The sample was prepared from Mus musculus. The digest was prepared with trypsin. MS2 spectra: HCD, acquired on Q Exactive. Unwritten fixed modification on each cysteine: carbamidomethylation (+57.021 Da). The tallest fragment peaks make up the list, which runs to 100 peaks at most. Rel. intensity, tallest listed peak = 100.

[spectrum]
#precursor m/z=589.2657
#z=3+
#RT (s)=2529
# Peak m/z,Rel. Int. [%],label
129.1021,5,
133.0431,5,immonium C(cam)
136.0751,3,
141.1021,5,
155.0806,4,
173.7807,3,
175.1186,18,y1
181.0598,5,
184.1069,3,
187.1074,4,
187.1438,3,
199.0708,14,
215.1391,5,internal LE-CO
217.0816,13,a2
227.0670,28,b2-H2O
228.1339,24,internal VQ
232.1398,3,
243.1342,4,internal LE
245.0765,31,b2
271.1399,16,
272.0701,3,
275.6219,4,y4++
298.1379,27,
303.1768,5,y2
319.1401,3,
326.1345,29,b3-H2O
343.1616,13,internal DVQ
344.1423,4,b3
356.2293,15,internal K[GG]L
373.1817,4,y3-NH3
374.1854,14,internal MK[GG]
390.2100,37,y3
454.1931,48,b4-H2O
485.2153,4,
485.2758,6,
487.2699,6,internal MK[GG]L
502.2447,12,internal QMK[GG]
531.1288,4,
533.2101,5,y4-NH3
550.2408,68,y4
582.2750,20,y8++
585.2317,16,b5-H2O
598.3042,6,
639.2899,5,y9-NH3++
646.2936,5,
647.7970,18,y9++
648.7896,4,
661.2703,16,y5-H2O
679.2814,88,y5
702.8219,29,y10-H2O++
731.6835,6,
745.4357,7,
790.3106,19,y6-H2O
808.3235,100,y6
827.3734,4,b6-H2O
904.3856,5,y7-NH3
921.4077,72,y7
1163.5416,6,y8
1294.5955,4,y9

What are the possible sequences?
EDVQMK[GG]LEECSQR (0.99)

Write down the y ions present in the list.
y1, y2, y3, y4, y5, y6, y7, y8 and y9.